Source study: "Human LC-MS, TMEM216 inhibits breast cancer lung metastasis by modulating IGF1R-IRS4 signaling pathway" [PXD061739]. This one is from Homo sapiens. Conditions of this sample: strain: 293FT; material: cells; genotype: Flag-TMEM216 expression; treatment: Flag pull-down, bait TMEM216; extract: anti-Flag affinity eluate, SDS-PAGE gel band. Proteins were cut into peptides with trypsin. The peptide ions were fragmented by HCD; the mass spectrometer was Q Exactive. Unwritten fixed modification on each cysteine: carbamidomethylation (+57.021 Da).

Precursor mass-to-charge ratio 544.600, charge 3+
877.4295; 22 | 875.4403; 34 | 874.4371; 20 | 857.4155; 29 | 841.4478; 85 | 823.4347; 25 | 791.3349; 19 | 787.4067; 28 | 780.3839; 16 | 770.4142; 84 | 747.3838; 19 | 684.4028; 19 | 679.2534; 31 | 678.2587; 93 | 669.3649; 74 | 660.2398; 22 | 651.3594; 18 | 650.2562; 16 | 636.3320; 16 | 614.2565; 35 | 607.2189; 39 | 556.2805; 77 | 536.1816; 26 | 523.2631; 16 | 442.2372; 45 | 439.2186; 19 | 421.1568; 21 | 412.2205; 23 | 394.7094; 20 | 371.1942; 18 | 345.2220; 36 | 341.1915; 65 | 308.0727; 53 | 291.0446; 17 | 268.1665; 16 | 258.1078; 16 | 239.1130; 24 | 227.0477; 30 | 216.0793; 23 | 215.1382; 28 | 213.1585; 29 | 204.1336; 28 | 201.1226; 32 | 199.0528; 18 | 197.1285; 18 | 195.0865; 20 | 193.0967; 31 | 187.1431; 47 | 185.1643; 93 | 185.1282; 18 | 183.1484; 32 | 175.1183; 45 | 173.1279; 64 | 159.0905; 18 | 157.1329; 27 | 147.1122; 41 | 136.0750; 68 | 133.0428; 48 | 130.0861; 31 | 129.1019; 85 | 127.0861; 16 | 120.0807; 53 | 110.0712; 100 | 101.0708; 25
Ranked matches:
1. CM[Oxidation]LDAALATLNTHGK: 0.99
Chemical formula: C67H114N20O23S2
Calculated mass: 1630.7807 Da
Share of listed intensity explained: 59%
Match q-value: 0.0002
Taxon: Homo sapiens
Measured neutral mass: 1630.778 Da
Ions assigned:
  110.0712 imm(H)
  678.2587 b6
  129.1019 y1-H2O
  841.4478 y8
  770.4142 y7
  556.2805 y5
  669.3649 y6
  341.1915 y3
  308.0727 b2
  133.0428 a1
  187.1431 int TL-CO
  442.2372 y4
  147.1122 y1
  607.2189 b5
  614.2565 b6-CH4SO
  130.0861 y1-NH3
  215.1382 int TL
  204.1336 y2
  157.1329 int AL-CO
  536.1816 b4
  823.4347 y8-H2O
  239.1130 int TH
  412.2205 y8-H2O^2
  660.2398 b6-H2O
  421.1568 b3
  195.0865 int HG
  791.3349 b7
  651.3594 y6-H2O
  197.1285 int TL-H2O
  185.1282 int AL
  523.2631 parent-CH4SO^3
  258.1078 int DAA
  650.2562 a6